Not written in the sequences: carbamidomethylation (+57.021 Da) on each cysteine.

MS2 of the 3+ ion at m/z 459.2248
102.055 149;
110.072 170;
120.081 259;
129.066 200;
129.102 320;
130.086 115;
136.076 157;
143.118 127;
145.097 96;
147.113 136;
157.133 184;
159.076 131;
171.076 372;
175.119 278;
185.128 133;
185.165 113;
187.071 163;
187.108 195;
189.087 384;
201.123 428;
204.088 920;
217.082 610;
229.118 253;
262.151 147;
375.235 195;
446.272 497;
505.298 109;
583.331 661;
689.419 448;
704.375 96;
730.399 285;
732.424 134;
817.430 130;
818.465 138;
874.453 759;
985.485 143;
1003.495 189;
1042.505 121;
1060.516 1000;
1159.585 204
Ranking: {"TDVGEGSFHAISR": "high"}
Modified residues: none
Elemental formula: C58H90N18O21
Calculated mass: 1374.6528 Da
Error: -0.2 ppm
Bond coverage: 11 of 12
Measured neutral mass: 1374.653 Da
Interpreted peaks: imm. E at 102.055 | imm. H at 110.072 | imm. F at 120.081 | internal-AI-CO at 157.133 | internal-GE-CO at 159.076 | y1 at 175.119 | internal-AI at 185.128 | internal-GE at 187.071 | a2 at 189.087 | internal-IS at 201.123 | b2 at 217.082 | y2 at 262.151 | y3 at 375.235 | y4 at 446.272 | y5 at 583.331 | y6 at 730.399 | y7 at 817.430 | y8 at 874.453 | y9-H2O at 985.485 | y9 at 1003.495 | y10-H2O at 1042.505 | y10 at 1060.516 | y11 at 1159.585

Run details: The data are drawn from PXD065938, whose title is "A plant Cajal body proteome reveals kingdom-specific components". The sample was obtained from Nicotiana benthamiana. Sample conditions: material: leaf; extract: streptavidin-enriched biotinylated proteins; treatment: biotin labelling; method: Q Exactive HF, top7; pooled peak list. The digest was prepared with trypsin. The software merged each recognised isotope cluster into one peak at charge 1.